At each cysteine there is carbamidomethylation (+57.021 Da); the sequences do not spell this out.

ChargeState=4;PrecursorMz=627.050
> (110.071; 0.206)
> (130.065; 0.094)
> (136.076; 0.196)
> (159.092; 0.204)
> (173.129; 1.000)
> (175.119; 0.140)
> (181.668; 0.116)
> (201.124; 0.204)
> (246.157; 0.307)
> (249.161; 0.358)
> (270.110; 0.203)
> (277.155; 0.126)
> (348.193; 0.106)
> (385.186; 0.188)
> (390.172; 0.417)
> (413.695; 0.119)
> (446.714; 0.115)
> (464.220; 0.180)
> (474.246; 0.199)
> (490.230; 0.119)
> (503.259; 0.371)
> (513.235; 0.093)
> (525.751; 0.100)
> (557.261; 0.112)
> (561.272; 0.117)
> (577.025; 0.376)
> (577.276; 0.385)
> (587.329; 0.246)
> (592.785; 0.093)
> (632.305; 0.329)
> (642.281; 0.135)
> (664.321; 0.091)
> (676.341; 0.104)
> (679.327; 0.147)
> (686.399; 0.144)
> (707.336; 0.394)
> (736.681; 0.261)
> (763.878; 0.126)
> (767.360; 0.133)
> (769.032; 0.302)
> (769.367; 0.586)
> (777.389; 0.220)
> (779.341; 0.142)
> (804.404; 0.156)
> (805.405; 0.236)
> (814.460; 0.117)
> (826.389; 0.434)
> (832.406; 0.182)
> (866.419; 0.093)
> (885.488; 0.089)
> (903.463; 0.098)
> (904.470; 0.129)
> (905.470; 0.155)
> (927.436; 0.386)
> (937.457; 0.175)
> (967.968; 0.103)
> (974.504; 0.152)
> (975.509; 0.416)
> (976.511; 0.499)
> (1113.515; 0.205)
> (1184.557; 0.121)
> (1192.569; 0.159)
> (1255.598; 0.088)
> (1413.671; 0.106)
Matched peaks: 175.119 y1 +R | 246.157 y2 +A | 503.259 y5 +GAE | 632.305 y6 +E | 769.367 y7 +H | 385.186 y7++ | 826.389 y8 +G | 413.695 y8++ | 927.436 y9 +T | 464.220 y9++ | 1113.515 y10 +W | 557.261 y10++ | 1184.557 y11 +A | 592.785 y11++ | 1255.598 y12 +A | 1413.671 y14 +SA | 707.336 y14++ | 763.878 y15++ +L | 832.406 y16++ +H | 967.968 y19++ +AAE | 679.327 y20+++ +T | 736.681 y22+++ +GD | 769.032 y23+++ +P | 577.025 y23++++ | 201.124 b2 +TV | 490.230 b10++ | 937.457 b19++ | 173.129 a2 | 270.110 int. PGD | 513.235 int. PGDTAA | 110.071 immonium H | 159.092 immonium W | 577.276 y23++++ isotope
Top hit: TVPGDTAAEHLSAAAWTGHEGAEAR
Assignment confidence: 0.99
Next best: n/a
Modifications: none
Formula: C106H161N33O38
Calculated monoisotopic mass: 2504.1680 Da
Bonds covered: 17 of 24
Protein's organism: Mycobacterium tuberculosis

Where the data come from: This sample is of Mycobacterium tuberculosis H37Rv origin. Enzyme: trypsin. Data acquired on Orbitrap Eclipse.